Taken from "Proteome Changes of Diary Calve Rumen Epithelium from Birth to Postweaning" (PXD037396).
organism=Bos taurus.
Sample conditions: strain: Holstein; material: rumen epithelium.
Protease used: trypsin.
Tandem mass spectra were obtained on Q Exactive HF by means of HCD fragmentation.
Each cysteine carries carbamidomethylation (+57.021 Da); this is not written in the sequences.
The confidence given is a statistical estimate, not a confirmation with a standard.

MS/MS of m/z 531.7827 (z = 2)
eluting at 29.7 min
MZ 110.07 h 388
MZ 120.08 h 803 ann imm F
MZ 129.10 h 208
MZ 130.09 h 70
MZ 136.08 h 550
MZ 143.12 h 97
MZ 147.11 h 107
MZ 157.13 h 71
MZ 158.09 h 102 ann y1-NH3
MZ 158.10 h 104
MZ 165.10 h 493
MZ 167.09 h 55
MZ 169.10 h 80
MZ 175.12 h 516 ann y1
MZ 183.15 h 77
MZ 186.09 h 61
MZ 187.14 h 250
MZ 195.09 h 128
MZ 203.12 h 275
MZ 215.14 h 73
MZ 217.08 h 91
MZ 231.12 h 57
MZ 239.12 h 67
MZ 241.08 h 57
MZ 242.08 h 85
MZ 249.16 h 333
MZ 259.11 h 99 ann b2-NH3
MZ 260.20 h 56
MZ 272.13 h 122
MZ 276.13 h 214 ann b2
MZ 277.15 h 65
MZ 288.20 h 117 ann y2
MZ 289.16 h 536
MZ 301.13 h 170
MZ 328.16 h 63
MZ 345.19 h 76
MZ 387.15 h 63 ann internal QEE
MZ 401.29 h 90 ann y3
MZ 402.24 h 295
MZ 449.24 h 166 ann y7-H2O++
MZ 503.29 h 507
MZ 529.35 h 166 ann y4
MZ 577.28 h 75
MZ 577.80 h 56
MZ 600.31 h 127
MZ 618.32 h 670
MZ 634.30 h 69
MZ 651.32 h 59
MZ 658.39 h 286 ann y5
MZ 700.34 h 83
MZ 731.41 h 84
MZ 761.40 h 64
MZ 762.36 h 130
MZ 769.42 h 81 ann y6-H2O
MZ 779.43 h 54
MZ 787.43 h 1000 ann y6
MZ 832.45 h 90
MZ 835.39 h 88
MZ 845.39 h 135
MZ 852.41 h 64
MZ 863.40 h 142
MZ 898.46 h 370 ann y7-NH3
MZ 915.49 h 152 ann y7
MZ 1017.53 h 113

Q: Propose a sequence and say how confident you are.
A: {"FQEEQLLR": 0.99}
Likely also present: YLYHGQTLDTLGGR/3 at m/z 531.94, with 277.15 (b2); 289.16 (y3); 402.24 (y4); 503.29 (y5); 577.28 (b4); 618.32 (y6); 731.41 (y7); 832.45 (y8); 863.40 (b7); 1017.53 (y10)